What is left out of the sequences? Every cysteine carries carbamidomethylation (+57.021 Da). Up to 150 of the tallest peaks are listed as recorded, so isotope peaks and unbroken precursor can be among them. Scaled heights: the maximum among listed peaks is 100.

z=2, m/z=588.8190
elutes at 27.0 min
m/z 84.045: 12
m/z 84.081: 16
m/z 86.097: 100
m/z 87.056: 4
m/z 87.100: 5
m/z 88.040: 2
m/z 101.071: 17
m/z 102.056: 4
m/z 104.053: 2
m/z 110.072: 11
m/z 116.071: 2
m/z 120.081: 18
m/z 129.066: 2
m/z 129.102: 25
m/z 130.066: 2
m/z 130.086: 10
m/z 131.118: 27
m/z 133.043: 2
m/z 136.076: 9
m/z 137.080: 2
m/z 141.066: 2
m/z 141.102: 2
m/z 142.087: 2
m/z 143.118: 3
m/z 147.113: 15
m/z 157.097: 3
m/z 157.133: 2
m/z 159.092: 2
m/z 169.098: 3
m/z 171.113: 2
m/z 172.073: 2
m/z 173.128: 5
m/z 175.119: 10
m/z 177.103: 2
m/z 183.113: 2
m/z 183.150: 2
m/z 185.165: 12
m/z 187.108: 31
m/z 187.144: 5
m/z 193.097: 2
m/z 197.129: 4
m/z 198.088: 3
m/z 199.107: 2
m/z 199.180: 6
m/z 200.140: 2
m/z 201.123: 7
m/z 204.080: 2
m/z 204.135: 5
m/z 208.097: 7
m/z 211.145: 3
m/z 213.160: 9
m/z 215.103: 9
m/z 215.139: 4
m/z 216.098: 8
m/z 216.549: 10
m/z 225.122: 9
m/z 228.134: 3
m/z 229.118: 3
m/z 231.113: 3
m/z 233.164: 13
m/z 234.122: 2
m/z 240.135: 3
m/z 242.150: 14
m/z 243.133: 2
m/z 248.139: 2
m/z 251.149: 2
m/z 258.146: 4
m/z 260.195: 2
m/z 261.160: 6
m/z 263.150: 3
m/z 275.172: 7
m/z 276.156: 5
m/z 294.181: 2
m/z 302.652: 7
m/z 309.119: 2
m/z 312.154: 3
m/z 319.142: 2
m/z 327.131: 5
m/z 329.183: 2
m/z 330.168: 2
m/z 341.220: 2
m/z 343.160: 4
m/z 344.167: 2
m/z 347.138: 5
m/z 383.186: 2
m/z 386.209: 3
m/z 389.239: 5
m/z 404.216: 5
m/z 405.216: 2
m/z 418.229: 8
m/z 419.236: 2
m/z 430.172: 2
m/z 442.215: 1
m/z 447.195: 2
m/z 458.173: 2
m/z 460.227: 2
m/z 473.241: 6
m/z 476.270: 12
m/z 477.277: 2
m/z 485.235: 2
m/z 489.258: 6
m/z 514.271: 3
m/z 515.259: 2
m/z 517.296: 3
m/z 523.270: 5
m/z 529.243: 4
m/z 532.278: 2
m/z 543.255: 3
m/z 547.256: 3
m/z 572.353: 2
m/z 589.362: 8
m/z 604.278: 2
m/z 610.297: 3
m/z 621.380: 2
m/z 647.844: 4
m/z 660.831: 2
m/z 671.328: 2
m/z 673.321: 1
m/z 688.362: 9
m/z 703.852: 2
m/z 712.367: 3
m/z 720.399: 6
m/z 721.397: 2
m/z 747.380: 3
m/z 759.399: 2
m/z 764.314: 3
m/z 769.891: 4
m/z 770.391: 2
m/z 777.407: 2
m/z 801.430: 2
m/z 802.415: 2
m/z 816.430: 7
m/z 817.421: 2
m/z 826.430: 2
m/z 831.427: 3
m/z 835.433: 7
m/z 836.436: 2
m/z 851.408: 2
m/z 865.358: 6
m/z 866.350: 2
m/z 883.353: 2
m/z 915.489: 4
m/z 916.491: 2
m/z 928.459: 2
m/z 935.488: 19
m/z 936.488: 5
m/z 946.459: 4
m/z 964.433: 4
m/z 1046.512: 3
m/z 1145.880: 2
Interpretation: LQSQMLSLEK
Reliability: 99%
Runners-up: -
Modifications: none | Error: +1.2 ppm | Bonds covered: 8 of 9 | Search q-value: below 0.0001 | Species: Echinococcus multilocularis
What each peak is:
  84.045 imm(E-H2O)
  84.081 imm(K-NH3)
  86.097 imm(L/I)
  87.100 imm(L/I) isotope
  101.071 imm(Q)
  102.056 imm(E)
  104.053 imm(M)
  129.102 y1-H2O+
  130.086 y1-NH3+
  147.113 y1+
  225.122 b2-NH3+
  242.150 b2+
  258.146 y2-H2O+
  276.156 y2+
  312.154 b3-NH3+
  329.183 b3+
  330.168 int. SLE
  347.138 int. SQM
  389.239 y3+
  460.227 int. SQML
  476.270 y4+
  477.277 y4+ isotope
  523.270 y9-H2O++
  532.278 y9++
  720.399 y6+
  721.397 y6+ isotope
  831.427 y7-NH3+
  935.488 y8+
  936.488 y8+ isotope
  1046.512 y9-NH3+

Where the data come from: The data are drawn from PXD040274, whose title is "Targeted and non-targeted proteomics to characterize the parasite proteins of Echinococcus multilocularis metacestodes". The sample was taken from Echinococcus multilocularis. Conditions of this sample: material: metacestode vesicle tissue; method: nanoLC C18, Q Exactive, data-dependent label-free. The sample was digested using trypsin. Peptides were fragmented with HCD.